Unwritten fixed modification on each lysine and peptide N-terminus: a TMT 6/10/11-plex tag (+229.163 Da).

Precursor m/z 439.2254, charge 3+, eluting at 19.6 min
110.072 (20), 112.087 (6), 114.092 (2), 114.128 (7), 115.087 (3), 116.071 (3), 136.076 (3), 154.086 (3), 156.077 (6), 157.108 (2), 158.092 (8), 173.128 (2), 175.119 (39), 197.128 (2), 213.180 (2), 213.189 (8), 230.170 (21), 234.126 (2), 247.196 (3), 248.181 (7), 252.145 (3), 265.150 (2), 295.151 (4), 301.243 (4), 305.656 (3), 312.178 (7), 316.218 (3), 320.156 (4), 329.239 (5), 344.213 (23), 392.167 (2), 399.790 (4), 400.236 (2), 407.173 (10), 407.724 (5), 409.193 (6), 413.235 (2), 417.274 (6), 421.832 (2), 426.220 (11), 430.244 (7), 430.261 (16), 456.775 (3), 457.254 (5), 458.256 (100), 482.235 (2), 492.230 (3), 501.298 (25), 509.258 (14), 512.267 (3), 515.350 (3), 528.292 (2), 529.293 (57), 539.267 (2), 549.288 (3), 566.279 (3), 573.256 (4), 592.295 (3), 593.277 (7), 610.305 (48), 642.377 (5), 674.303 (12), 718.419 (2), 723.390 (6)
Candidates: {"NNAITM[+15.9949]NHR": "99%"}
Calculated mass: 1314.6666 Da | Precursor mass error: -9.2 ppm | Matched intensity: 74% | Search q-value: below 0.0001 | Source protein: Nebulin (NEB, F6U1P4) | Protein positions: 2709-2717 | Order not fixed by the main ion series: none
Peak labels:
imm H	110.072
imm R-NH3	112.087
y1-H2O	157.108
y1-NH3	158.092
y1	175.119
intact tag	230.170
y2-NH3	295.151
y2	312.178
a1	316.218
b1	344.213
y3-NH3	409.193
y3	426.220
a2	430.261
b2	458.256
a3	501.298
y4-CH4SO	509.258
b3-NH3	512.267
b3	529.293
y4	573.256
y5-CH4SO	610.305
b4	642.377
y5	674.303
y6-CH4SO	723.390

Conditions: Material from Equus caballus was analysed. Experimental condition: strain: Warmblood; material: gluteus medius muscle; mixed groups: myofibrillar myopathy and control horses in one TMT10 set; extract: RIPA buffer protein extract, tryptic peptides. Digestion protease: trypsin. The measurements were made on Q Exactive HF.